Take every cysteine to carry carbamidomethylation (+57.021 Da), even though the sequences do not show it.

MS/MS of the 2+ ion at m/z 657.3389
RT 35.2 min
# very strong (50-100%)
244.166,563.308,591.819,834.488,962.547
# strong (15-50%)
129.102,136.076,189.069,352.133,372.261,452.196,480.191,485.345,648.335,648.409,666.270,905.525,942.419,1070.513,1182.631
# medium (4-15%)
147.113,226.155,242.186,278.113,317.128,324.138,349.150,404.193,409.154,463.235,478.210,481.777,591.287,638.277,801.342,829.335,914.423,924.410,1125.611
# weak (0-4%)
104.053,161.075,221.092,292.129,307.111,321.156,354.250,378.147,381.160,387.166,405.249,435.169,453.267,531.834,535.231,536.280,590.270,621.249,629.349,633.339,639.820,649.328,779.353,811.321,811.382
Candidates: {"MGYGAWYLKPK": "very strong"}
Formula: C64H92N14O14S
Error: -0.4 ppm
Intensity explained: 92%
Observed mass: 1312.663 Da
Fragment annotation:
104.053  immonium M
129.102  y1-H2O
136.076  immonium Y
147.113  y1
161.075  a2
189.069  b2
221.092  internal-GY
226.155  y2-H2O
242.186  internal-LK
244.166  y2
278.113  internal-GYG
292.129  internal-YGA
324.138  a3
349.150  internal-GYGA
352.133  b3
354.250  y3-H2O
372.261  y3
381.160  a4
405.249  internal-YLK
409.154  b4
452.196  a5
453.267  y7++
463.235  internal-WYL
478.210  internal-YGAW
480.191  b5
481.777  y8++
485.345  y4
563.308  y9++
591.819  y10++
638.277  a6
648.335  prec-H2O++
648.409  y5
666.270  b6
801.342  a7
811.321  b7-H2O
829.335  b7
834.488  y6
905.525  y7
914.423  a8
924.410  b8-H2O
942.419  b8
962.547  y8
1070.513  b9
1125.611  y9
1182.631  y10

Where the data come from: Ions fragmented via HCD. Source: synthetic peptides.